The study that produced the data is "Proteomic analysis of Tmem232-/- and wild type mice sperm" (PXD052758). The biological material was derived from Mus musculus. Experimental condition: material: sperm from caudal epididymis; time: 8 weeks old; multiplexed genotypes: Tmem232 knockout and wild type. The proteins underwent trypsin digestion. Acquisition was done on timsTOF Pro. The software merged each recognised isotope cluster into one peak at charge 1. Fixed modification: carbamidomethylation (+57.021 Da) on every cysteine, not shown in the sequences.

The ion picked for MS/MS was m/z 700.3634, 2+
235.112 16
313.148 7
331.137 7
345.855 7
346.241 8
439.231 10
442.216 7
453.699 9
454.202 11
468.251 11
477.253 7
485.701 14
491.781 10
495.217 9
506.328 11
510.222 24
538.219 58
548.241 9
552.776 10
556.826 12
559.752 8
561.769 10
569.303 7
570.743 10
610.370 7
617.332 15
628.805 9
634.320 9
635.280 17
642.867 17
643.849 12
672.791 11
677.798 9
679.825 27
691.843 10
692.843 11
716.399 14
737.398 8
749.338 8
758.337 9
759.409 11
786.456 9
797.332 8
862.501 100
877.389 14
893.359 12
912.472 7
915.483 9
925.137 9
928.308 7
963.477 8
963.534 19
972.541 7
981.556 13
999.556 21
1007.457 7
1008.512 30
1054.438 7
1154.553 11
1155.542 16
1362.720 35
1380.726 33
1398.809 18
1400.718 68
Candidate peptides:
1. N(+0.98)GDLHPSATLFVK [0.95]
Modified residues: deamidation on N1
Mass error: -1.5 ppm
Share of listed intensity explained: 27%
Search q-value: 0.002
Protein: 1-phosphatidylinositol 4,5-bisphosphate phosphodiesterase delta-1 (Plcd1, Q8R3B1)
Taxon: Mus musculus
Residues the ladder does not order: N1-D3, S7-T9, L10-F11, V12-K13
Fragment ions: 506.328 [y4], 862.501 [y8], 999.556 [y9], 556.826 [y10++], 538.219 [b5], 635.280 [b6], 1154.553 [b11], 981.556 [y9-H2O], 491.781 [y9-NH3++], 691.843 [precursor-NH3++]